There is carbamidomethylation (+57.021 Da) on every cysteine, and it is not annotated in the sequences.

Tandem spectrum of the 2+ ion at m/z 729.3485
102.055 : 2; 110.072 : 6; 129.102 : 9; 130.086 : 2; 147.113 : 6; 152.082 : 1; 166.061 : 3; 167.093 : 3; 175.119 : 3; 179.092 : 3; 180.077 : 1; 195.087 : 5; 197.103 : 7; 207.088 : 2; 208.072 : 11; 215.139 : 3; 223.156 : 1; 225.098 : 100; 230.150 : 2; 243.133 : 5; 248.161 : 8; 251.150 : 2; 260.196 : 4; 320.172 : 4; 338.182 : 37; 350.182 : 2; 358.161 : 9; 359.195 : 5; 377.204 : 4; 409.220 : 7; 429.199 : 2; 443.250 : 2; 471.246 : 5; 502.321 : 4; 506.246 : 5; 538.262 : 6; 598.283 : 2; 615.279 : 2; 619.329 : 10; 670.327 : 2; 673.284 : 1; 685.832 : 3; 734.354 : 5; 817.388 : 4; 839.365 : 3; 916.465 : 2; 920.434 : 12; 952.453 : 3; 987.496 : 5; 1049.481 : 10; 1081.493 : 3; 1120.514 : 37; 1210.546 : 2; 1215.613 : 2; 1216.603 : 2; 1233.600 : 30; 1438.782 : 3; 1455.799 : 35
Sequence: SHIAEWDLEETK 99%
PTMs: none | Elemental formula: C64H96N16O23 | Precursor error: -0.7 ppm | Backbone bonds with an ion: 11 of 11
Fragment matches: 102.055 [immonium E] | 110.072 [immonium H] | 129.102 [y1-H2O] | 130.086 [y1-NH3] | 147.113 [y1] | 197.103 [a2] | 207.088 [b2-H2O] | 215.139 [int(LE-CO)] | 223.156 [int(HI-CO)] | 225.098 [b2] | 230.150 [y2-H2O] | 243.133 [int(LE)] | 248.161 [y2] | 251.150 [int(HI)] | 320.172 [b3-H2O] | 338.182 [b3] | 358.161 [int(DLE)] | 359.195 [y3-H2O] | 377.204 [y3] | 409.220 [b4] | 506.246 [y4] | 538.262 [b5] | 619.329 [y5] | 685.832 [y11²⁺] | 734.354 [y6] | 839.365 [b7] | 920.434 [y7] | 952.453 [b8] | 1049.481 [y8] | 1081.493 [b9] | 1120.514 [y9] | 1210.546 [b10] | 1233.600 [y10]

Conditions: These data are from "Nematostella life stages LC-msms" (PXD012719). Organism: Nematostella vectensis. The digest was prepared with trypsin. The spectra were recorded on Q Exactive. Charge deconvolution was applied to those fragments whose charge was readable.